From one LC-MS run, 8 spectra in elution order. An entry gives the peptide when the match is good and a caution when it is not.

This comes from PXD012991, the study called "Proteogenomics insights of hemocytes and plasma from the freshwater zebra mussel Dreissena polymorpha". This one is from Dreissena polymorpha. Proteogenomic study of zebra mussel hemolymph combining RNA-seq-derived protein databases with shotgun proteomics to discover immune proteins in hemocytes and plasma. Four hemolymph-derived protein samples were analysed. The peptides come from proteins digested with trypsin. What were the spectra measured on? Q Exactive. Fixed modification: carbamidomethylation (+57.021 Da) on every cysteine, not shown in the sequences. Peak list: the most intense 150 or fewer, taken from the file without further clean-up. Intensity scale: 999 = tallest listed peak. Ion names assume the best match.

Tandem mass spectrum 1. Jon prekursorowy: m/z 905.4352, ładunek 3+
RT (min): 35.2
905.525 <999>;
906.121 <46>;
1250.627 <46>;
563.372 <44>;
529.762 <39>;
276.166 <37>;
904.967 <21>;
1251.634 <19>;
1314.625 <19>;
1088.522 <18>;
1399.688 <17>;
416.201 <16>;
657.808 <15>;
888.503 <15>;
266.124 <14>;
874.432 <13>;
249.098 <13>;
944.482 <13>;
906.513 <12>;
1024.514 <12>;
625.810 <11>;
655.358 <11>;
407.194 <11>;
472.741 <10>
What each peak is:
  276.17 y2 +TR
  655.36 y5 +HLE
  1088.52 y9
  1314.63 y11 +PE
  657.81 y11^2+
  266.12 b2 +HQ
  416.20 b7^2+
  944.48 b8 +I
  472.74 b8^2+
  529.76 b9^2+ +N
  1399.69 b12 +LNN
  625.81 y11-CH4SO^2+
  249.10 b2-NH3
  407.19 b7-H2O^2+
Peptide call: HQHQQTAINLNNPESQAM(+15.99)HLETR via the M+1 peak - 0.90
Formula: C111H177N39O39S
Protein: Eukaryotic translation initiation factor 3 subunit A (DPMN_164992, A0A9D4EW33)

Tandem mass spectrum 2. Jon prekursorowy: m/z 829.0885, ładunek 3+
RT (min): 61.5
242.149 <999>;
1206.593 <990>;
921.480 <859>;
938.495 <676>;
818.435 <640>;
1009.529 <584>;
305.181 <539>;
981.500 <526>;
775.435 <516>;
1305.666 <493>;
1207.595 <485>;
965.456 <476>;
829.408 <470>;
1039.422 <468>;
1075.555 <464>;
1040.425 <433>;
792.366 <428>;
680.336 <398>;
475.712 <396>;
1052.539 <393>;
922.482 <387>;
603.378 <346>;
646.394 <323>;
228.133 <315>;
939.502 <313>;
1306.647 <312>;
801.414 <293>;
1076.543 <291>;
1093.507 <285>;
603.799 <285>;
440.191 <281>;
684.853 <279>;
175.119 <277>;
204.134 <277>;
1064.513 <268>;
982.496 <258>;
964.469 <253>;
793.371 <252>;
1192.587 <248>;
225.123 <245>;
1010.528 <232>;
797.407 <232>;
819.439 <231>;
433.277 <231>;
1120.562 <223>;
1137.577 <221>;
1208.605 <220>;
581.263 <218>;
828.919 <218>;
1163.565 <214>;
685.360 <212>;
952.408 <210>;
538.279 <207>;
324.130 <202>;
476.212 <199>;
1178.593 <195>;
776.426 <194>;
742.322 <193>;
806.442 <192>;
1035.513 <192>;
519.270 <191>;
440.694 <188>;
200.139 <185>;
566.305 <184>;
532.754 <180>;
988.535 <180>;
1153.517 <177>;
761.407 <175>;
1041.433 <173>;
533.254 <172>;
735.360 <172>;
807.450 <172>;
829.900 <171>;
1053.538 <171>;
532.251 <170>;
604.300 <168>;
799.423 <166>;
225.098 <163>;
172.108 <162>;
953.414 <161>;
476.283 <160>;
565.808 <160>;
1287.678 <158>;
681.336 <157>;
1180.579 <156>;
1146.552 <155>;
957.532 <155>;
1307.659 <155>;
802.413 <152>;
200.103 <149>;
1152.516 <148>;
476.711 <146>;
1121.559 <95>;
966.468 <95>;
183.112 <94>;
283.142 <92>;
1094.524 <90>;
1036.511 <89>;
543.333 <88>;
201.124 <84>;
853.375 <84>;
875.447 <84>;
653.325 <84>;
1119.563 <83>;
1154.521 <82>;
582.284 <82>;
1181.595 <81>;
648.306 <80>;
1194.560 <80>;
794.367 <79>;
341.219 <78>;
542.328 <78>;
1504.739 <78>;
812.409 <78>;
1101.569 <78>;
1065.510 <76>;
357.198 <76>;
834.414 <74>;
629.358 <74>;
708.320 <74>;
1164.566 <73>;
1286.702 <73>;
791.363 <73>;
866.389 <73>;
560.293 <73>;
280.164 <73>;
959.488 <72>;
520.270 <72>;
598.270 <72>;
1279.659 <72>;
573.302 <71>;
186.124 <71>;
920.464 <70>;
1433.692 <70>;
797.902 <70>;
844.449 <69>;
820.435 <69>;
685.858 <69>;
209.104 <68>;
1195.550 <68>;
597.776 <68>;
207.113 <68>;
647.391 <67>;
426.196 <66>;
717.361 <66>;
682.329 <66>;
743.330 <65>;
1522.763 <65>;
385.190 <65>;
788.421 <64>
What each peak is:
  204.13 y2 +GK
  305.18 y3 +T
  476.28 y4 +K(+43.01)
  646.39 y6 +GL
  761.41 y7 +D
  818.44 y8 +G
  981.50 y9 +Y
  1052.54 y10 +A
  1180.58 y11 +Q
  1279.66 y12 +V
  242.15 b2 +IQ
  341.22 b3 +V
  806.44 b8
  921.48 b9 +D
  1075.56 b11 +PG
  538.28 b11^2+
  1206.59 b12 +M
  603.80 b12^2+
  1305.67 b13 +V
  653.33 b13^2+
  1433.69 b14 +Q
  717.36 b14^2+
  1504.74 b15 +A
  834.41 b16^2+ +Y
  186.12 y2-H2O
  629.36 y6-NH3
  801.41 y8-NH3
  964.47 y9-NH3
  1035.51 y10-NH3
  1163.57 y11-NH3
  582.28 y11-NH3^2+
  1064.51 y21-NH3^2+
  225.12 b2-NH3
  1178.59 a12
  172.11 internal QA-CO
  183.11 internal TV-H2O
  200.10 internal QA
  200.14 internal QV-CO
  201.12 internal TV
  209.10 internal HA
  228.13 internal QV
  324.13 internal HAD
  385.19 internal PGMV
  604.30 b12^2+ 13C
  802.41 y8-NH3 13C
  807.45 b8 13C
  819.44 y8 13C
  820.44 y8 13C2
  922.48 b9 13C
  982.50 y9 13C
  1036.51 y10-NH3 13C
  1053.54 y10 13C
  1164.57 y11-NH3 13C
  1207.60 b12 13C
  1208.61 b12 13C2
Peptide call: IQVGTVHADPGMVQAYGDGLK(+43.01)TGK - 0.90
Formula: C107H173N31O35S
Mass error: +0.2 ppm
Protein: Uncharacterized protein (DPMN_118122, A0A9D4JN80)

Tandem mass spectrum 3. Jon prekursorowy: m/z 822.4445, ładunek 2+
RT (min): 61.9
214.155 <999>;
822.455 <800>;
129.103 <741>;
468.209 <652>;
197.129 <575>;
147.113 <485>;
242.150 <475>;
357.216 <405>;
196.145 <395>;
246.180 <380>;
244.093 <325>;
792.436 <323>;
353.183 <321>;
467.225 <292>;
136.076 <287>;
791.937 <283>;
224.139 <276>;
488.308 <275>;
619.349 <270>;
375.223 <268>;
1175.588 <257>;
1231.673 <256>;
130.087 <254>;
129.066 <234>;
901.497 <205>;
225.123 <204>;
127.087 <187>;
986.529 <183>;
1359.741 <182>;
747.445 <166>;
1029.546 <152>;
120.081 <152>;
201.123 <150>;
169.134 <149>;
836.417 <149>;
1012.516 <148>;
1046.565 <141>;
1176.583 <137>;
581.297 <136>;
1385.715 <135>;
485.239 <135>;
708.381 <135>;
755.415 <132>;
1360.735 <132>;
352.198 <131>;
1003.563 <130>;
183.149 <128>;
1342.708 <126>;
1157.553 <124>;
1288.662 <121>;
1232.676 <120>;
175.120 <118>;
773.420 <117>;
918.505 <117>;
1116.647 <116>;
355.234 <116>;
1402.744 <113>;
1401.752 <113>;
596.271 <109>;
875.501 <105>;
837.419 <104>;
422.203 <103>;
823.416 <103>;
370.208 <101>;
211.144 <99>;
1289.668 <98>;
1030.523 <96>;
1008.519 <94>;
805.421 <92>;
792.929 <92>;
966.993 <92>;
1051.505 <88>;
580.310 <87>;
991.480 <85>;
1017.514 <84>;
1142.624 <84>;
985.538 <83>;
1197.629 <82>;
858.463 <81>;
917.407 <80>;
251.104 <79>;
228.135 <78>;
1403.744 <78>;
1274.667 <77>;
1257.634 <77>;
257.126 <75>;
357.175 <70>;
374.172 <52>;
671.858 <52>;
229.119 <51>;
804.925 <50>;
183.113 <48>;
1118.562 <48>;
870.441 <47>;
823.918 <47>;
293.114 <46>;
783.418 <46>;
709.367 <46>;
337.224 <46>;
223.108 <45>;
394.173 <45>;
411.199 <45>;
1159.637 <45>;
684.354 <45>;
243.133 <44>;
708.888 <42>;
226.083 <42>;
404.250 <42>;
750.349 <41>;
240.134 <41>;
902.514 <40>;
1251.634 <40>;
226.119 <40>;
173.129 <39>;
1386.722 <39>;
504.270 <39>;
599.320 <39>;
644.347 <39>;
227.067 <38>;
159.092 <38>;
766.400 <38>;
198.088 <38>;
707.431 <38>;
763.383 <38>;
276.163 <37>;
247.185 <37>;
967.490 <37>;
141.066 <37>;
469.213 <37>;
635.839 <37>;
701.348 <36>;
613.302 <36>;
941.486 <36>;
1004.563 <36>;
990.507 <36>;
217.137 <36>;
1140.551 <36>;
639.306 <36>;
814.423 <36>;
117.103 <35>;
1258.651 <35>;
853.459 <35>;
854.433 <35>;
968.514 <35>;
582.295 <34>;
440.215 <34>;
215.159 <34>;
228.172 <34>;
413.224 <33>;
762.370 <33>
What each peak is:
  147.11 y1 +K
  246.18 y2 +V
  375.22 y3 +E
  488.31 y4 +I
  619.35 y5 +M
  918.51 y7 +QK(+43.01)
  1046.57 y8 +Q
  1159.64 y9 +L
  1274.67 y10 +D
  1402.74 y11 +Q
  242.15 b2 +QI
  370.21 b3 +Q
  485.24 b4 +D
  854.43 b7 +LQQ
  129.10 y1-H2O
  130.09 y1-NH3
  228.17 y2-H2O
  357.22 y3-H2O
  773.42 y6-NH3
  1029.55 y8-NH3
  1142.62 y9-NH3
  1257.63 y10-NH3
  1385.72 y11-NH3
  224.14 b2-H2O
  225.12 b2-NH3
  352.20 b3-H2O
  353.18 b3-NH3
  467.23 b4-H2O
  468.21 b4-NH3
  580.31 b5-H2O
  581.30 b5-NH3
  836.42 b7-H2O
  1008.52 b8-NH3
  504.27 b8-H2O^2+
  214.16 a2
  201.12 internal DL-CO
  229.12 internal DL
  243.13 internal IE
  244.09 internal QD
  257.13 internal QQ
  357.18 internal IQD
  374.17 internal MIE
  215.16 a2 13C
  247.19 y2 13C
  469.21 b4-NH3 13C
  582.30 b5-NH3 13C
  837.42 b7-H2O 13C
  1386.72 y11-NH3 13C
  1403.74 y11 13C
Peptide call: QIQDLQQK(+43.01)MIEVK - 0.85
Formula: C70H122N20O23S
Mass error: +1.9 ppm
Protein: Myosin motor domain-containing protein (DPMN_026642, A0A9D4RDQ0)

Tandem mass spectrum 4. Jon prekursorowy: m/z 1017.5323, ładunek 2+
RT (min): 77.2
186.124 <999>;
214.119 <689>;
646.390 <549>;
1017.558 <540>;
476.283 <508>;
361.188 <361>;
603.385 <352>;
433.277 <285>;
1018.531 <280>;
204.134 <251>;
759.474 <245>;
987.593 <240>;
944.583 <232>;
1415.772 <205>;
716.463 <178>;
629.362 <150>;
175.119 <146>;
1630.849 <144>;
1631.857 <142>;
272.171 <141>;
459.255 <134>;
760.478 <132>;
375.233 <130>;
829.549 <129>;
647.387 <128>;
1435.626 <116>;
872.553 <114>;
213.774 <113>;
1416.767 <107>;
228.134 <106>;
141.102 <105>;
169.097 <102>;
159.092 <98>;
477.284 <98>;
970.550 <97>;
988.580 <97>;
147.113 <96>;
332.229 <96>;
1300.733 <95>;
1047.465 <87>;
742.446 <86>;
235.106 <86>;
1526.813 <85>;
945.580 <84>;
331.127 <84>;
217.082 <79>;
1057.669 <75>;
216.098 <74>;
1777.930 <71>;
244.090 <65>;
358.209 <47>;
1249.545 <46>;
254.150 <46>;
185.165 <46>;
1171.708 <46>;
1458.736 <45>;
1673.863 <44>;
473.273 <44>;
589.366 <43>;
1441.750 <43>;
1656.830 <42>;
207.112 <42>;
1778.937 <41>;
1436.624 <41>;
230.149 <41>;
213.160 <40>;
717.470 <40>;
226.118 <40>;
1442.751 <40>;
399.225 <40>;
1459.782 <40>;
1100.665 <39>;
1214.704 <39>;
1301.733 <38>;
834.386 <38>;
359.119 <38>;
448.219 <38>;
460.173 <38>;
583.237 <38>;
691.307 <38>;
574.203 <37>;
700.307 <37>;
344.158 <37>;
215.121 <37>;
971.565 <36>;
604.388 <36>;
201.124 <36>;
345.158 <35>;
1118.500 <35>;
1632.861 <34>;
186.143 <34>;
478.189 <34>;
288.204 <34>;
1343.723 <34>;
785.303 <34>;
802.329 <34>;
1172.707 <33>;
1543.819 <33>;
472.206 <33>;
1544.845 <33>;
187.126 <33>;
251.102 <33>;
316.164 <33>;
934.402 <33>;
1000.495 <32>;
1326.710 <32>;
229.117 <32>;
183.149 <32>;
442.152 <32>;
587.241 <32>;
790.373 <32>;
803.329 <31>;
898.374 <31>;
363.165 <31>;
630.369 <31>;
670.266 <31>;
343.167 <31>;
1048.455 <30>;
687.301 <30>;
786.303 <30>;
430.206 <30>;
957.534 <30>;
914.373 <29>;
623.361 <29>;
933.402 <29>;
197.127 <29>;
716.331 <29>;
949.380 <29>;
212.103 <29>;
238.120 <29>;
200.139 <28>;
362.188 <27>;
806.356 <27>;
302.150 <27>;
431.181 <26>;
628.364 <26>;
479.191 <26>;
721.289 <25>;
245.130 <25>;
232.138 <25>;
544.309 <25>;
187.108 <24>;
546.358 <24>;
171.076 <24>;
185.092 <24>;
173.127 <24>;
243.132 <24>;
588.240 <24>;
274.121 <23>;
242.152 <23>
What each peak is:
  147.11 y1 +K
  204.13 y2 +G
  375.23 y3 +K(+43.01)
  476.28 y4 +T
  589.37 y5 +I
  646.39 y6 +G
  759.47 y7 +I
  872.55 y8 +I
  987.59 y9 +D
  1100.67 y10 +I
  1214.70 y11 +N
  1673.86 y15
  214.12 b2 +NV
  361.19 b3 +F
  448.22 b4 +S
  691.31 b6 +QD
  934.40 b8 +EN
  1047.47 b9 +I
  187.11 y2-NH3
  358.21 y3-NH3
  459.26 y4-NH3
  629.36 y6-NH3
  742.45 y7-NH3
  970.55 y9-NH3
  1326.71 y12-NH3
  1441.75 y13-NH3
  1656.83 y15-NH3
  344.16 b3-NH3
  430.21 b4-H2O
  802.33 b7-H2O
  186.12 a2
  200.14 internal NI-CO
  201.12 internal ID-CO
  207.11 internal FS-CO
  216.10 internal SQ
  228.13 internal NI
  229.12 internal ID
  235.11 internal FS
  244.09 internal QD
  331.13 internal SQD
  345.16 internal FSQ-H2O
  359.12 internal DEN
  363.17 internal FSQ
  399.23 internal DIIG
  472.21 internal DENI
  478.19 internal FSQD
  187.13 a2 13C
  215.12 b2 13C
  362.19 b3 13C
  477.28 y4 13C
  630.37 y6-NH3 13C
  647.39 y6 13C
  760.48 y7 13C
  803.33 b7-H2O 13C
  1442.75 y13-NH3 13C
Peptide call: NVFSQDENIDIIGITK(+43.01)GK - 0.90
Formula: C88H144N24O31
Mass error: +3.5 ppm
Protein: Ribosomal protein L3 (DPMN_024036, A0A9D4LP06)

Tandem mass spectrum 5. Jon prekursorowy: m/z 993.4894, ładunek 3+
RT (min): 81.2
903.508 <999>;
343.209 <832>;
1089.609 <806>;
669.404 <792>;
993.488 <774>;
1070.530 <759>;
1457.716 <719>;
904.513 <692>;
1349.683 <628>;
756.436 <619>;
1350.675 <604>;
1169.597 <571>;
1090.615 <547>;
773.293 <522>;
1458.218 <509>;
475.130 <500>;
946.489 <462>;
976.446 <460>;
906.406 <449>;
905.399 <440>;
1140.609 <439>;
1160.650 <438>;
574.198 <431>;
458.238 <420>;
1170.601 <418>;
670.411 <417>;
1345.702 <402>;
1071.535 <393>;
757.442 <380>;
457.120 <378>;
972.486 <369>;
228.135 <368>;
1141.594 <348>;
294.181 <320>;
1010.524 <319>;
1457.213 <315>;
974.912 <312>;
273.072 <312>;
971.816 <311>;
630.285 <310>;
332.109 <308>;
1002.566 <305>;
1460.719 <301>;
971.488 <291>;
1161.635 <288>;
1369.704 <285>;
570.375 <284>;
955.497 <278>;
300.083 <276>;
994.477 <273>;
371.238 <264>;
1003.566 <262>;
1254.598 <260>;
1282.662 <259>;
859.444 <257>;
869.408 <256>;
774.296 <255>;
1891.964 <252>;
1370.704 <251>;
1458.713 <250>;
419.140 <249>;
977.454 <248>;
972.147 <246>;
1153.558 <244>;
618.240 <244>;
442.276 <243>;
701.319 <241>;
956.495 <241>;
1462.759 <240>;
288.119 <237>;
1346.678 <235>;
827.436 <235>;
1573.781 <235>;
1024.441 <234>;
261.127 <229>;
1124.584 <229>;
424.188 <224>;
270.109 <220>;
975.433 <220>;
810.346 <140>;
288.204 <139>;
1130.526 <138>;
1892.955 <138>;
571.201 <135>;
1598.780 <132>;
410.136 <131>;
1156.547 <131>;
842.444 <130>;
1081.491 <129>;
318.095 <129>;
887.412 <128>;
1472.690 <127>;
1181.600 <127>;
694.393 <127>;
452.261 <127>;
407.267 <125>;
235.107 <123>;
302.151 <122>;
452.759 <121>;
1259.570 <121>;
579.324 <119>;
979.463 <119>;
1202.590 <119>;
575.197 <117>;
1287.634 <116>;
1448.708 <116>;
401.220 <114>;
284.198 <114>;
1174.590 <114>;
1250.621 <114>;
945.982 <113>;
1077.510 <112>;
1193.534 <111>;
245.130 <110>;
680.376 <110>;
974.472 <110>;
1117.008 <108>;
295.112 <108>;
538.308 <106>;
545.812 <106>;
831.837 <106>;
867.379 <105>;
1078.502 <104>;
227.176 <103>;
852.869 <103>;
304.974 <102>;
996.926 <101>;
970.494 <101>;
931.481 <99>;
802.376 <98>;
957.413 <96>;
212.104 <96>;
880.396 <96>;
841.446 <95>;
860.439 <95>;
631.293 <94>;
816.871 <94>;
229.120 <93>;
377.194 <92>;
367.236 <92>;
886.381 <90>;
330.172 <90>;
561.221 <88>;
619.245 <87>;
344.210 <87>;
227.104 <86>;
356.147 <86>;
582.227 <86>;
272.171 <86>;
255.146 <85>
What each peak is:
  371.24 y3 +PVR
  442.28 y4 +A
  570.38 y5 +K
  756.44 y7 +GE
  903.51 y8 +F
  452.26 y8^2+
  1002.57 y9 +V
  1089.61 y10 +S
  1160.65 y11 +A
  945.98 y17^2+
  288.12 b3 +ATD
  582.23 b5 +FM(+15.99)
  957.41 b8 +FDL
  270.11 b3-H2O
  1130.53 b20-NH3^2+
  452.76 y8^2+ 13C
  757.44 y7 13C
  904.51 y8 13C
  946.49 y17^2+ 13C
  1003.57 y9 13C
  1090.62 y10 13C
Peptide call: ATDFM(+15.99)FDLKPEEFDLASVFGEKAPVR via the M+3 peak - 0.90
Formula: C136H203N31O42S
Protein: EF-hand domain-containing protein (DPMN_034142, A0A9D4M6Z6)

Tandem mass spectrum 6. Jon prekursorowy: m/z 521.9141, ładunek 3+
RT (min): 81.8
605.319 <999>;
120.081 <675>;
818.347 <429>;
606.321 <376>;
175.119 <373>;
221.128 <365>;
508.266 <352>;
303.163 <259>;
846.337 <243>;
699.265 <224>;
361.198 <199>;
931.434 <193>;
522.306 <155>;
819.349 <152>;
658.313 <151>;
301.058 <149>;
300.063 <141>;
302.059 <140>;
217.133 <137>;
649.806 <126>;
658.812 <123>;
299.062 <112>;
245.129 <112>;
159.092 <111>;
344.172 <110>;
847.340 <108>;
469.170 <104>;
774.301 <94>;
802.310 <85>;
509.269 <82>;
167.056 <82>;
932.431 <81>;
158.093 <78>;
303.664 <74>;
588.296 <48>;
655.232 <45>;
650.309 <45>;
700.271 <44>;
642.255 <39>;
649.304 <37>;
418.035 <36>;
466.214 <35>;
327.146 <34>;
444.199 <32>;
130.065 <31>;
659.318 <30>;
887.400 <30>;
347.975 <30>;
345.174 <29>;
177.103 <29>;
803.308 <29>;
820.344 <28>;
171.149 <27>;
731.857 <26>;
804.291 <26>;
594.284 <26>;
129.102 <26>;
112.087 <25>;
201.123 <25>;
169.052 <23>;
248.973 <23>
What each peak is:
  175.12 y1 +R
  361.20 y2 +W
  508.27 y3 +F
  605.32 y4 +P
  303.16 y4^2+
  594.28 y9^2+
  658.31 y10^2+ +Q
  642.26 b5
  699.27 b6 +G
  846.34 b7 +F
  158.09 y1-NH3
  344.17 y2-NH3
  588.30 y4-NH3
  649.30 y10-H2O^2+
  649.81 y10-NH3^2+
  221.13 a2
  818.35 a7
  217.13 internal PF-CO
  245.13 internal PF
  112.09 Imm-R-NH3
  120.08 Imm-F
  159.09 Imm-W
  303.66 y4^2+ 13C
  345.17 y2-NH3 13C
  509.27 y3 13C
  606.32 y4 13C
  650.31 y10-NH3^2+ 13C
  658.81 y10^2+ 13C
  659.32 y10^2+ 13C2
  700.27 b6 13C
  819.35 a7 13C
  847.34 b7 13C
Peptide call: TFQNEGFLPFWR + a sodium ion in place of a proton (+21.982 Da) (site open) - 0.90
Protein: ADP/ATP translocase (DPMN_023716, A0A9D4RBM8)

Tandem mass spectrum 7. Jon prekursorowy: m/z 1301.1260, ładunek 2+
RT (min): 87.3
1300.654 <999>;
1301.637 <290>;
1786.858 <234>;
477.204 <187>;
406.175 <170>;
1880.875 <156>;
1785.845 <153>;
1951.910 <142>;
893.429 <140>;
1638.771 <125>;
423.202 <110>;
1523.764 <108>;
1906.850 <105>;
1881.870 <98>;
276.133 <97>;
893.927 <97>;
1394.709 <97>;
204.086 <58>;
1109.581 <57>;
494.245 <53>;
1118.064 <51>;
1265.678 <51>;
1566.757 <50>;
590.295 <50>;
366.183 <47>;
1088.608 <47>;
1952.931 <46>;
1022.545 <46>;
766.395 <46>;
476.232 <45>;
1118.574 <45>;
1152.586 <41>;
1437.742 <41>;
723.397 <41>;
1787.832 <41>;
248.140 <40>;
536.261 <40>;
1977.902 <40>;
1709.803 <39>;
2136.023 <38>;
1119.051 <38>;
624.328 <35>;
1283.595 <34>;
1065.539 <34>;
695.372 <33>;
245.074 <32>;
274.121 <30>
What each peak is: none
Peptide call: unknown

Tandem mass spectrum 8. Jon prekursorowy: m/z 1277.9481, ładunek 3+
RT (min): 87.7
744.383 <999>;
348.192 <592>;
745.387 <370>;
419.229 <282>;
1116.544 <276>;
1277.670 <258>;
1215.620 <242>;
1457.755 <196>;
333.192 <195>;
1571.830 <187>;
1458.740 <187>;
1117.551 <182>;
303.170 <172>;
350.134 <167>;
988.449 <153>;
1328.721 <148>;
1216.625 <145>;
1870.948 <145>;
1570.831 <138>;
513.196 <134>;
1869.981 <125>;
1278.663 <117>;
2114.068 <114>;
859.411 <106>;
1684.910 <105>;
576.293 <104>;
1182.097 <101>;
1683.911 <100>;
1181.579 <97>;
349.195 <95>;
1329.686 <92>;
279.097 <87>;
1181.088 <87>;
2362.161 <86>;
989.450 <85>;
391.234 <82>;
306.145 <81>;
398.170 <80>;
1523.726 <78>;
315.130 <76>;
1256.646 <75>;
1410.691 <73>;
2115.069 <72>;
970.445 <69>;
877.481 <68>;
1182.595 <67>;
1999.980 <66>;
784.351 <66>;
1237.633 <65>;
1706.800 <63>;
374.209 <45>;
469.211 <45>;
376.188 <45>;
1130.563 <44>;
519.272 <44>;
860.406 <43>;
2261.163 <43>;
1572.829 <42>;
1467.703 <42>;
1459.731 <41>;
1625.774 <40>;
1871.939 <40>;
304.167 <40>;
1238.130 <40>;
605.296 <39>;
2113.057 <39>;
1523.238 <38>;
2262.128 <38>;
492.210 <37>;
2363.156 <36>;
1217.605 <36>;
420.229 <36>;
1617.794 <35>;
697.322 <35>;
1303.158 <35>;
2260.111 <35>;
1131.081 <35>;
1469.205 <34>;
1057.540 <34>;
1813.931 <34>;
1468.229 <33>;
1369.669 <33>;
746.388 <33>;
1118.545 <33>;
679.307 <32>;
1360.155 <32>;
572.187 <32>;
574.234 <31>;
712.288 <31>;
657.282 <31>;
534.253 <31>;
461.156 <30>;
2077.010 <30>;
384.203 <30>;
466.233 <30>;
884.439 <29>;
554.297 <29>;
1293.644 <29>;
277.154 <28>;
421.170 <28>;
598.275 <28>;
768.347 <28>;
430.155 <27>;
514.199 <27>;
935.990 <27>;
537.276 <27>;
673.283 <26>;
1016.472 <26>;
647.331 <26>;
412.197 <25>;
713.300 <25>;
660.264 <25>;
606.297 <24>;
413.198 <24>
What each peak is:
  333.19 y2 +WK
  519.27 y3 +W
  576.29 y4 +G
  647.33 y5 +A
  744.38 y6 +P
  859.41 y7 +D
  988.45 y8 +E
  1116.54 y9 +K
  1215.62 y10 +V
  1328.72 y11 +I
  1457.76 y12 +E
  1570.83 y13 +I
  1683.91 y14 +I
  1869.98 y16 +GE
  2113.06 y18 +NE
  2260.11 y19 +F
  1130.56 y19^2+
  1181.09 y20^2+ +T
  1237.63 y21^2+ +L
  1467.70 y25^2+
  348.19 b3 +ALY
  419.23 b4 +A
  697.32 b6 +YD
  768.35 b7 +A
  970.45 y8-H2O
  1293.64 y22-NH3^2+
  1523.24 y26-NH3^2+
  679.31 b6-H2O
  391.23 a4
  277.15 internal LY
  279.10 internal YD
  315.13 internal DAQ
  350.13 internal AYD
  398.17 internal YAY
  412.20 internal PAGW
  421.17 internal AYDA
  430.16 internal DAQD
  492.21 internal TFNE
  513.20 internal YAYD
  598.28 internal PAGWW
  349.20 b3 13C
  420.23 b4 13C
  514.20 internal YAYD 13C
  745.39 y6 13C
  746.39 y6 13C2
  860.41 y7 13C
  989.45 y8 13C
  1117.55 y9 13C
  1118.55 y9 13C2
  1181.58 y20^2+ 13C
  1216.63 y10 13C
  1238.13 y21^2+ 13C
  1571.83 y13 13C
  1572.83 y13 13C2
  1684.91 y14 13C
  2114.07 y18 13C
  2115.07 y18 13C2
Peptide call: ALYAYDAQDTDELTFNEGEIIEIVKEDPAGWWK via the M+2 peak - 0.95
Formula: C175H253N39O58
Protein: Uncharacterized protein (DPMN_114026, A0A9D4KJ51)